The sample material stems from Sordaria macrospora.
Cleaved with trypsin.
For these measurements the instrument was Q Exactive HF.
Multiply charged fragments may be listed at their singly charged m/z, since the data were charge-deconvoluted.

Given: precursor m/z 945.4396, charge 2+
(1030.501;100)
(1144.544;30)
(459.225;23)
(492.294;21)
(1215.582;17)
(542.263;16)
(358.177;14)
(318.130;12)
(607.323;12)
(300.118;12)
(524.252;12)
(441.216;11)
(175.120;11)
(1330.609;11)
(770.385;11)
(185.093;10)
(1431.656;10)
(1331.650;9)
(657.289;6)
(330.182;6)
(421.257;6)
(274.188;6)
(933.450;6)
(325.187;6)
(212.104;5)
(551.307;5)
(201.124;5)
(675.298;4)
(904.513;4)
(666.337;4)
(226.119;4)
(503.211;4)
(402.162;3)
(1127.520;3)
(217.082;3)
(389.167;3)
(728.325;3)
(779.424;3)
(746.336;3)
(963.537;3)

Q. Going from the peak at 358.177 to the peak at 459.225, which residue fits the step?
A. Delta = 101.048; match: threonine (T) (residue mass 101.048).

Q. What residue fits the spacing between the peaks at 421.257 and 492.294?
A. The gap is 71.037, which matches alanine (A), residue mass 71.037.

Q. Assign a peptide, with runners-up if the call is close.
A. (pyro)-QFVTTDANPYYDAFVR
Reliability: very high, 99%

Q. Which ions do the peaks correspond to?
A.
m/z 175.120: y1
m/z 201.124: int(VT)
m/z 212.104: int(NP)
m/z 217.082: int(TD)
m/z 274.188: y2
m/z 300.118: int(TTD-H2O)
m/z 318.130: int(TTD)
m/z 330.182: a3
m/z 358.177: b3
m/z 389.167: int(TTDA)
m/z 402.162: int(TDAN)
m/z 421.257: y3
m/z 441.216: b4-H2O
m/z 459.225: b4
m/z 492.294: y4
m/z 542.263: b5-H2O
m/z 607.323: y5
m/z 657.289: b6-H2O
m/z 675.298: b6
m/z 728.325: b7-H2O
m/z 746.336: b7
m/z 770.385: y6
m/z 933.450: y7
m/z 1030.501: y8
m/z 1127.520: y9-NH3
m/z 1144.544: y9
m/z 1215.582: y10
m/z 1330.609: y11
m/z 1431.656: y12

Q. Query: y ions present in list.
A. y1, y2, y3, y4, y5, y6, y7, y8, y9, y10, y11 and y12.

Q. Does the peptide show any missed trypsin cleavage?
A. It has none.

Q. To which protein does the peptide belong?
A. leucine--tRNA ligase (SMACR_08166, A0A8S8ZKG9), residues 241 to 256.

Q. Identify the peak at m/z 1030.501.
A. m/z: 1030.501 | Ion: y8 | Description: the last 8 residues (PYYDAFVR), charge 1+